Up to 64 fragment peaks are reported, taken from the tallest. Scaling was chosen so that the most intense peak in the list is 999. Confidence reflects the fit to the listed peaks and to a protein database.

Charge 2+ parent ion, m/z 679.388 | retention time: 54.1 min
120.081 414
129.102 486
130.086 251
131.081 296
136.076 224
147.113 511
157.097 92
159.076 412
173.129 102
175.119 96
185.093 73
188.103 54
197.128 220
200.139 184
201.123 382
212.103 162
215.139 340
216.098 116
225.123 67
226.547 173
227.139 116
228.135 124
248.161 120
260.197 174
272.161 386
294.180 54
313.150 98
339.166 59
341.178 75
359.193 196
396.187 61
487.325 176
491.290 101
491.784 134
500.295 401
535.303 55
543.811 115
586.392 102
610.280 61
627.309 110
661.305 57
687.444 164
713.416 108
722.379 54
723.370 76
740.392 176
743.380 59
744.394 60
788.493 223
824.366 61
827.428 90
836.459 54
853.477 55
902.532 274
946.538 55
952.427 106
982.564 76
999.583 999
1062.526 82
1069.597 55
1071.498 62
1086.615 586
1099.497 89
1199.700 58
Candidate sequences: {"SAISPNTTVNIIK": "99%"}
PTMs: none
Calculated mass: 1356.7613 Da
Share of listed intensity explained: 71%
Bond coverage: 10 of 12
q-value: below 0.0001
Source protein: Aspartate carbamoyltransferase (Ferpe_0278, H9UA76)
Organism: Fervidobacterium pennivorans
Precursor neutral mass: 1356.761 Da
Termini: one end was not made by the enzyme
Stretches of unproven order: S1-A2, N10-I11
Fragment assignments:
129.10 → y(1)-H2O
130.09 → y(1)-NH3
131.08 → a(2)
147.11 → y(1)
157.10 → internal SP-CO
159.08 → b(2)
173.13 → internal IS-CO
185.09 → internal SP
188.10 → internal NT-CO
200.14 → internal NI-CO
201.12 → internal IS
212.10 → internal PN
216.10 → internal NT
228.14 → internal NI
260.20 → y(2)
272.16 → b(3)
313.15 → internal PNT
341.18 → b(4)-H2O
359.19 → b(4)
487.33 → y(4)
491.29 → y(9)-H2O^2
491.78 → y(9)-NH3^2
500.30 → y(9)^2
535.30 → y(10)-NH3^2
543.81 → y(10)^2
586.39 → y(5)
627.31 → internal PNTTVN
687.44 → y(6)
788.49 → y(7)
902.53 → y(8)
982.56 → y(9)-NH3
999.58 → y(9)
1069.60 → y(10)-NH3
1086.62 → y(10)
1199.70 → y(11)

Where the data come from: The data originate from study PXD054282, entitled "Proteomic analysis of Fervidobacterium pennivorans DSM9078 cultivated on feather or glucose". organism=Fervidobacterium pennivorans DSM 9078. Sample conditions: strain: DSM 9078; genome: CP003260. The protease here was trypsin. Data acquired on Orbitrap Exploris 480.